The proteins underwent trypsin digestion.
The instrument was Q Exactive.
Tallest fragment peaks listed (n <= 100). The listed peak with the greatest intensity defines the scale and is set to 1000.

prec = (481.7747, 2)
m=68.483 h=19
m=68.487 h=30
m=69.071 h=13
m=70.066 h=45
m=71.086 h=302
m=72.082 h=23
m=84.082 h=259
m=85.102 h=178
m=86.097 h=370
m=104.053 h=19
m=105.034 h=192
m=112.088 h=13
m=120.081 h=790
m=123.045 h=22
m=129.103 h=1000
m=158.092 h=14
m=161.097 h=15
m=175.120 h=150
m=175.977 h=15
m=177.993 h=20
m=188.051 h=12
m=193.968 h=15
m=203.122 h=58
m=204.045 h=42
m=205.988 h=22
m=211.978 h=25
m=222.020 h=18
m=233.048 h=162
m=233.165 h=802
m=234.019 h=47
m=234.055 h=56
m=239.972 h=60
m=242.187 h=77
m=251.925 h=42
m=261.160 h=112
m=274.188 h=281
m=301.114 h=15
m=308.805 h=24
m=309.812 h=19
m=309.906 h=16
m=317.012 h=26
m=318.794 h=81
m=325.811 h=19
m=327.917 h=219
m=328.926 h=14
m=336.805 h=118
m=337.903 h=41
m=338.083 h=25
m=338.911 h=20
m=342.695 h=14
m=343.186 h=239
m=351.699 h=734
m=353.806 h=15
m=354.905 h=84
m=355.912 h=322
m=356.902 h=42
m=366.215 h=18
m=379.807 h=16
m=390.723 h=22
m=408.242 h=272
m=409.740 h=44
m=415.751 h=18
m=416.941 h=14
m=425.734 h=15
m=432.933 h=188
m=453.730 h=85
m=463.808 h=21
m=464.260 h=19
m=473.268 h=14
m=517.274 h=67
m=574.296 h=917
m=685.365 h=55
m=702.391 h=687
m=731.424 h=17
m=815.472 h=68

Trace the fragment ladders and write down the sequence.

Precursor m/z = 481.7747, charge = 2+, neutral mass = 961.535 Da.

y ions: C-terminus first, starting mass water plus a proton (19.018):
y1 175.120: +156.102 = R
y2 274.188: +99.068 = V
y4 517.274: +243.086 = maybe D + Q, or E + N, or G + W; order not shown
y5 574.296: +57.022 = G
y6 702.391: +128.095 = K
y7 815.472: +113.081 = L/I
Final y -> MH+: 147.07 = F

Sequence with mass gaps: FLKG<243.086>VR. L stands for leucine or isoleucine, which have the same mass.

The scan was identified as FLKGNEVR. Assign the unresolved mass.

243.086: NE, 243.086 by calculation
Peptide mass: 961.535 Da (calculated).

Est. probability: 99%
Peaks accounted for: y5 574.296 | a2 233.165 | immonium F 120.081 | y6²⁺ 351.699 | y6 702.391 | immonium L/I 86.097 | y2 274.188 | y7²⁺ 408.242 | immonium K-NH3 84.082 | y6-NH3²⁺ 343.186 | y1 175.120 | b2 261.160 | int LK 242.187 | y7 815.472 | y4 517.274 | y6-NH3 685.365 | immonium V 72.082 | int GNE 301.114 | prec-NH3²⁺ 473.268 | y1-NH3 158.092 | y6-H2O²⁺ 342.695 | immonium R-NH3 112.088